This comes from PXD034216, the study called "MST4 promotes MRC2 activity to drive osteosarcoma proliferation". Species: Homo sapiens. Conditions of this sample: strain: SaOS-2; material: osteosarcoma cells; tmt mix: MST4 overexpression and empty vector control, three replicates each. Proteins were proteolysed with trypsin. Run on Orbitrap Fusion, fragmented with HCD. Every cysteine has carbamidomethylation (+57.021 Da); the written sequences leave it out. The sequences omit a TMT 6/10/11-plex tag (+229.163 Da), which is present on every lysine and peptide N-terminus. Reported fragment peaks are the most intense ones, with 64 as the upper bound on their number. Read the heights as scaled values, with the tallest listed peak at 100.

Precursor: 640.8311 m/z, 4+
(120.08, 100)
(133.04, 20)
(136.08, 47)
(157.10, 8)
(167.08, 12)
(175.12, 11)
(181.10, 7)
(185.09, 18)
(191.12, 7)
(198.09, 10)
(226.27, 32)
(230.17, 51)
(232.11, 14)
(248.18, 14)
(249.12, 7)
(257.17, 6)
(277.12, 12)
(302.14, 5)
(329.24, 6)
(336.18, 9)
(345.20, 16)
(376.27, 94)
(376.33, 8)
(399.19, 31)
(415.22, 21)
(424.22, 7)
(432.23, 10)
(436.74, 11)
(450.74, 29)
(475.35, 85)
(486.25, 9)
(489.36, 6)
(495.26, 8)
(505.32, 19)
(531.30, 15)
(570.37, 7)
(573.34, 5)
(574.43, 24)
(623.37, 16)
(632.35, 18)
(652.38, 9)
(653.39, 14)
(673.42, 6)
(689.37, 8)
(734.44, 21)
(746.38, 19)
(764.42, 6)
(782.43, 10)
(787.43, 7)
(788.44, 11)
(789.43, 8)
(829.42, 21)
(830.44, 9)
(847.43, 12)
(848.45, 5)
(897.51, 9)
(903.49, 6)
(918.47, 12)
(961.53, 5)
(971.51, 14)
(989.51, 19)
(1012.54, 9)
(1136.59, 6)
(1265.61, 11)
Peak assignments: 120.08 = immonium F, 133.04 = immonium C(cam), 136.08 = immonium Y, 157.10 = int PS-CO, 167.08 = int PS-H2O, 185.09 = int PS, 230.17 = intact tag, 249.12 = int FE-CO, 277.12 = int FE, 302.14 = int SVD, 345.20 = b1, 376.27 = y1, 399.19 = int PSVD, 432.23 = b2, 475.35 = y2, 531.30 = b3, 632.35 = b4, 689.37 = b5, 734.44 = y4, 746.38 = b6, 829.42 = b7-H2O, 847.43 = b7, 897.51 = y5, 918.47 = b8, 971.51 = b9-H2O, 989.51 = b9, 1012.54 = y6, 1136.59 = b10, 1265.61 = b11
Possible identities:
1. N[Deamidated]SVTGGTAAFEPSVDYCVVK: 0.99
Calculated mass: 2559.2933 Da
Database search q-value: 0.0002
Species: Homo sapiens
Observed mass: 2559.295 Da